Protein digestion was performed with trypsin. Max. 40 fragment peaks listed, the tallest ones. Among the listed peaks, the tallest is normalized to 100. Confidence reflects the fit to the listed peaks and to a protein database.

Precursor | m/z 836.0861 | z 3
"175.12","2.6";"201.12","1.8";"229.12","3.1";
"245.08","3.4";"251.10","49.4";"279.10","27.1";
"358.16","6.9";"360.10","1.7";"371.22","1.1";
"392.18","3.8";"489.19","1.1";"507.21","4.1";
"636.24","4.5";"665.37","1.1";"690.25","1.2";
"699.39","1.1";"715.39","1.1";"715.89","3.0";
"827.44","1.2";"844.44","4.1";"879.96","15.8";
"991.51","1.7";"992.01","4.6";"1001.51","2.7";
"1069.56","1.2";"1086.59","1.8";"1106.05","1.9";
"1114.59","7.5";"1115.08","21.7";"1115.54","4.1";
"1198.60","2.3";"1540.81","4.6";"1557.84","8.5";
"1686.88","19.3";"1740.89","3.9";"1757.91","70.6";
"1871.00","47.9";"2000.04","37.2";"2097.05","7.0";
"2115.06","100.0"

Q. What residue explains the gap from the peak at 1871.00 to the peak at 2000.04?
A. Taking the difference yields 129.04, in agreement with glutamate (E), residue mass 129.04.

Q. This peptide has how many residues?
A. The peptide has 21 residues.

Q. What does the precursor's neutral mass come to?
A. M = (m/z − 1.00728) × 3 = 2505.236 Da.

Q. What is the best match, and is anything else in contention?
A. DYLDEIAEQTLEEIQTQVGRR
ID confidence: 99%

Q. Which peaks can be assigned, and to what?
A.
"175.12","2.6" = y1;"201.12","1.8" = internal LD-28;"229.12","3.1" = internal LD;
"245.08","3.4" = internal DE;"251.10","49.4" = a2;"279.10","27.1" = b2;
"358.16","6.9" = internal LDE;"360.10","1.7" = n/a;"371.22","1.1" = y3-17;
"392.18","3.8" = b3;"489.19","1.1" = b4-18;"507.21","4.1" = b4;
"636.24","4.5" = b5;"665.37","1.1" = n/a;"690.25","1.2" = n/a;
"699.39","1.1" = y6-17;"715.39","1.1" = y12^2;"715.89","3.0" = n/a;
"827.44","1.2" = y7-17;"844.44","4.1" = n/a;"879.96","15.8" = n/a;
"991.51","1.7" = y17-18^2;"992.01","4.6" = y17-17^2;"1001.51","2.7" = n/a;
"1069.56","1.2" = y9-17;"1086.59","1.8" = y9;"1106.05","1.9" = y19-17^2;
"1114.59","7.5" = y19^2;"1115.08","21.7" = n/a;"1115.54","4.1" = n/a;
"1198.60","2.3" = y10-17;"1540.81","4.6" = y13-17;"1557.84","8.5" = y13;
"1686.88","19.3" = y14;"1740.89","3.9" = y15-17;"1757.91","70.6" = y15;
"1871.00","47.9" = y16;"2000.04","37.2" = y17;"2097.05","7.0" = y18-18;
"2115.06","100.0" = y18

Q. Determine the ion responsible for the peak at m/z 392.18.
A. The peak at m/z 392.18 is b3: the first 3 residues (DYL), charge 1+.

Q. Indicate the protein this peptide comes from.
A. Hsp70 protein (SMACR_08182, A0A8S8ZNT1), residues 240 to 260.

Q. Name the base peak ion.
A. m/z 2115.06: y18, the last 18 residues (DEIAEQTLEEIQTQVGRR), charge 1+.

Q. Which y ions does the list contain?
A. y1, y9, y12, y13, y14, y15, y16, y17, y18 and y19.